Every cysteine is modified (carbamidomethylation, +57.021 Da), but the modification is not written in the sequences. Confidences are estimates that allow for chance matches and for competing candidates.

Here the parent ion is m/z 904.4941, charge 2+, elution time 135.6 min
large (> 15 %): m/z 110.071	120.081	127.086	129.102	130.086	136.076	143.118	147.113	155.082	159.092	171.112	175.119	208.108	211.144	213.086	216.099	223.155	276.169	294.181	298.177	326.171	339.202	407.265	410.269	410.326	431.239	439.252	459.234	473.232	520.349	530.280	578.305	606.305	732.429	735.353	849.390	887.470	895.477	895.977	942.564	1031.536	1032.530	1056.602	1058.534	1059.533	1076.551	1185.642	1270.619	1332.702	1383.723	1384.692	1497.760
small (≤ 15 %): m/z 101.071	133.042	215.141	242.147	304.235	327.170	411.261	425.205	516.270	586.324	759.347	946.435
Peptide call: QPLHFENPLPDILFK (0.99)
Mods: none | Theoretical neutral mass: 1806.9669 Da | Error: +3.8 ppm | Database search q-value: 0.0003 | Protein: Uncharacterized protein (DPMN_032298, A0A9D4M2L6) | Location: 281-295 | Measured neutral mass: 1806.974 Da
Ions assigned: y1 = 147.113, y2 = 294.181, y3 = 407.265, y4 = 520.349, y6 = 732.429, y8 = 942.564, y9 = 1056.602, y10 = 1185.642, b3 = 339.202, b9 = 1076.551, y1-H2O = 129.102, y1-NH3 = 130.086, y2-H2O = 276.169, b2-H2O = 208.108, b4-NH3 = 459.234, b5-NH3 = 606.305, b7-NH3 = 849.390, b8-NH3 = 946.435, b8-H2O²⁺ = 473.232, b9-H2O = 1058.534, b9-NH3 = 1059.533, b10-H2O²⁺ = 578.305, b11-H2O = 1270.619, b12-NH3 = 1384.692, b13-NH3 = 1497.760, a1 = 101.071, prec-H2O²⁺ = 895.477, prec-NH3²⁺ = 895.977, internal PL = 211.144, internal PD = 213.086, internal LPD = 326.171, internal LPDI = 439.252, internal PDILF = 586.324, immonium H = 110.071, immonium F = 120.081

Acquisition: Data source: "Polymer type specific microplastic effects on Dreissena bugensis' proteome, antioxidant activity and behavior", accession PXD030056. The sample under study is from Dreissena rostriformis bugensis. Recorded for this sample: material: digestive gland. Enzyme: trypsin. The mass spectrometer was Q Exactive HF-X.